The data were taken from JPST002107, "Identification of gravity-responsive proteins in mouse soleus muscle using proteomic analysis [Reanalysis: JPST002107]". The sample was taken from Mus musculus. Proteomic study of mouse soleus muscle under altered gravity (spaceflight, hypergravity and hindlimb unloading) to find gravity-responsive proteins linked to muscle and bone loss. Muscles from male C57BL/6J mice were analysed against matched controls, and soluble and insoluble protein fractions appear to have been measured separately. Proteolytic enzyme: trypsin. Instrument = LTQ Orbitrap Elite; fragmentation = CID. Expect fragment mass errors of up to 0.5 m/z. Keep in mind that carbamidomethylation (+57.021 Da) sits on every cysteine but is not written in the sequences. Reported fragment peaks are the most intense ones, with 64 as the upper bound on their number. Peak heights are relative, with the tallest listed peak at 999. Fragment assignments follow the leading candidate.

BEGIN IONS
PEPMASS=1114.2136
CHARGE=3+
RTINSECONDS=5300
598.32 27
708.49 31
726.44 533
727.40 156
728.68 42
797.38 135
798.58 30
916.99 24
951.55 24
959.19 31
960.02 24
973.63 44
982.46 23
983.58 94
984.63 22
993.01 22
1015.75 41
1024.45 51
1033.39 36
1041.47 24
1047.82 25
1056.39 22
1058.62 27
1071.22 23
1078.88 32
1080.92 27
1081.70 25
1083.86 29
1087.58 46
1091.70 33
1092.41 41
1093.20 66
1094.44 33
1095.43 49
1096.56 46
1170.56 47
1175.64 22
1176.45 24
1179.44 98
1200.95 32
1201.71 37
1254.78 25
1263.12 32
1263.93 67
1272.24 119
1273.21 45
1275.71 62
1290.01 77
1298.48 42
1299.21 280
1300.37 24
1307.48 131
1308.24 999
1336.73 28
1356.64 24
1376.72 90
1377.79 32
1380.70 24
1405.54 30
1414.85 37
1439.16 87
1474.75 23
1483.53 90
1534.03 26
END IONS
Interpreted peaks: y(7) 726.44, y(8) +A 797.38, y(9) +W 983.58, y(11) +YE 1275.71, y(12) +T 1376.72, y(27)++ 1474.75, b(21)++ 1179.44, b(22)++ +W 1272.24, b(23)++ +A 1307.48, y(7)-H2O 708.49, y(7) isotope 727.40, y(9) isotope 984.63, y(12) isotope 1377.79
Assignment: M[Oxidation]IMTNPIATGKDPTFDTITYEWAPPGVTQK via the M+1 peak
Conf.: 0.35
Next best: M[Oxidation]IMTN[Deamidated]PIATGKDPTFDTITYEWAPPGVTQK, probability 0.20; MIM[Oxidation]TN[Deamidated]PIATGKDPTFDTITYEWAPPGVTQK, probability 0.20; anything else, probability 0.25
Measured neutral mass: 3339.619 Da (M+1 peak)